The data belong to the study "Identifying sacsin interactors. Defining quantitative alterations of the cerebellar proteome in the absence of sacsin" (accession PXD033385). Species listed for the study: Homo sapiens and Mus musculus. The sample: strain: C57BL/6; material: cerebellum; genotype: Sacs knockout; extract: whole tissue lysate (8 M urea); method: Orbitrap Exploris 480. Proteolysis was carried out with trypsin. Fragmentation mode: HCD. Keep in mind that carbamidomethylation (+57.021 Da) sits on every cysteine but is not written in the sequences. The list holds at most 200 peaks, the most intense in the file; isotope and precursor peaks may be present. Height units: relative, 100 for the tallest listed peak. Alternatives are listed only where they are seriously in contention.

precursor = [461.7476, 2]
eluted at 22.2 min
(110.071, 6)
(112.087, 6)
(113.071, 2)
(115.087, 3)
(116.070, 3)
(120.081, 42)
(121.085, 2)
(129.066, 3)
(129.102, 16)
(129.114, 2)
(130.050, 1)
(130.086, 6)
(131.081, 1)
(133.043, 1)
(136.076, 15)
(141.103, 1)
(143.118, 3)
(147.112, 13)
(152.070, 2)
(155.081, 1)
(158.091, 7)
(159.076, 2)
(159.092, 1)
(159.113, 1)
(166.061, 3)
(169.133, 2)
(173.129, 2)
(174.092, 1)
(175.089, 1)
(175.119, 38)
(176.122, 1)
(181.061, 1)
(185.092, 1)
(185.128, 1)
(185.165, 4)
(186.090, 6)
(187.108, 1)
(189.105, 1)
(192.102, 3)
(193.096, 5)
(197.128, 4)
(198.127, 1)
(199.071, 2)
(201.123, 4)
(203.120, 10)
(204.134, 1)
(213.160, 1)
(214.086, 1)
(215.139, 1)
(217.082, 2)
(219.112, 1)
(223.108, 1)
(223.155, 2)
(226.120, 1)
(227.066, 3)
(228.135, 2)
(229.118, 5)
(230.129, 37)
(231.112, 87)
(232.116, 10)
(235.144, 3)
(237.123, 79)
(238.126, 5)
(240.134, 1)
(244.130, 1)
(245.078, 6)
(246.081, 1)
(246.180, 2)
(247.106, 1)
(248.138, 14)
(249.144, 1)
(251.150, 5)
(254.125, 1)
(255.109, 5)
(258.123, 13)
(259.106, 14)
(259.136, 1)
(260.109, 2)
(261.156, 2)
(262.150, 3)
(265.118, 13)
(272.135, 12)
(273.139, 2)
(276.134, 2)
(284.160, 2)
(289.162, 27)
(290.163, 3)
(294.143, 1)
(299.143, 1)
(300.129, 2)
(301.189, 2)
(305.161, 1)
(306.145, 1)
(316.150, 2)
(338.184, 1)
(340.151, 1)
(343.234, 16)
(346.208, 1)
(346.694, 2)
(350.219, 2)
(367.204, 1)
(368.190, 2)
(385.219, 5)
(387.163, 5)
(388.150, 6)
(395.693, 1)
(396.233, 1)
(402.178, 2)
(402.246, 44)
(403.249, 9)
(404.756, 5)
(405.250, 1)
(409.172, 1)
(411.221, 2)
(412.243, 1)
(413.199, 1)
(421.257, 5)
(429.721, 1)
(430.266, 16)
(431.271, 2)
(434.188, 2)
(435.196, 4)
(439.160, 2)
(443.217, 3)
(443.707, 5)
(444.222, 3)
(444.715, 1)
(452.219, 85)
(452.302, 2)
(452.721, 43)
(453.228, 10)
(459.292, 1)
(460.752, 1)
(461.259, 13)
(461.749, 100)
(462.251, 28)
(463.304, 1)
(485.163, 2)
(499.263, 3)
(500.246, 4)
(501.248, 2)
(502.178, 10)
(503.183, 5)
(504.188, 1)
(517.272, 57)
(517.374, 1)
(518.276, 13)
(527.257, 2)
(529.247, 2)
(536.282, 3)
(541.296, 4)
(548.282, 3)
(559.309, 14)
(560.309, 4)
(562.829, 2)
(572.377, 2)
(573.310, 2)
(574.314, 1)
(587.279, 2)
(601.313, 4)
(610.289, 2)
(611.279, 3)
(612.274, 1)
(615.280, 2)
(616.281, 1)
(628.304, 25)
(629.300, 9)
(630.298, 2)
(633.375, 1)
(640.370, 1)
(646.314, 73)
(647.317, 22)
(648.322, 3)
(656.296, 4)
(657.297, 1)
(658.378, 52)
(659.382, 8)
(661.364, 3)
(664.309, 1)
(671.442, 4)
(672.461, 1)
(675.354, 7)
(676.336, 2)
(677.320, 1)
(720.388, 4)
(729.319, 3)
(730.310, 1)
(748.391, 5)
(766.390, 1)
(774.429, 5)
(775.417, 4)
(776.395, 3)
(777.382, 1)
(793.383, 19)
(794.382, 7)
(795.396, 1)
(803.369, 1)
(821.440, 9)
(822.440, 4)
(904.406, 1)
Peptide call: TYVESPVK - 0.99
Formula: C42H67N9O14 | Calculated monoisotopic mass: 921.4807 Da | Precursor error: -0.1 ppm | Share of listed intensity explained: 28% | Bonds covered: 7 of 7 | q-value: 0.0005 | From protein: Protocadherin Fat 2 (Fat2, Q5F226) | Taxon: Mus musculus | Precursor neutral mass: 921.481 Da | Stretches of unproven order: none
Assignments: 147.112 (y1) | 246.180 (y2) | 343.234 (y3) | 430.266 (y4) | 559.309 (y5) | 658.378 (y6) | 821.440 (y7) | 411.221 (y7++) | 265.118 (b2) | 677.320 (b6) | 129.102 (y1-H2O) | 130.086 (y1-NH3) | 541.296 (y5-H2O) | 640.370 (y6-H2O) | 247.106 (b2-H2O) | 237.123 (a2) | 461.749 (precursor++) | 284.160 (SPV internal) | 316.150 (VES internal) | 136.076 (immonium Y) | 238.126 (a2 isotope) | 431.271 (y4 isotope) | 462.251 (precursor++ isotope) | 560.309 (y5 isotope) | 659.382 (y6 isotope) | 822.440 (y7 isotope)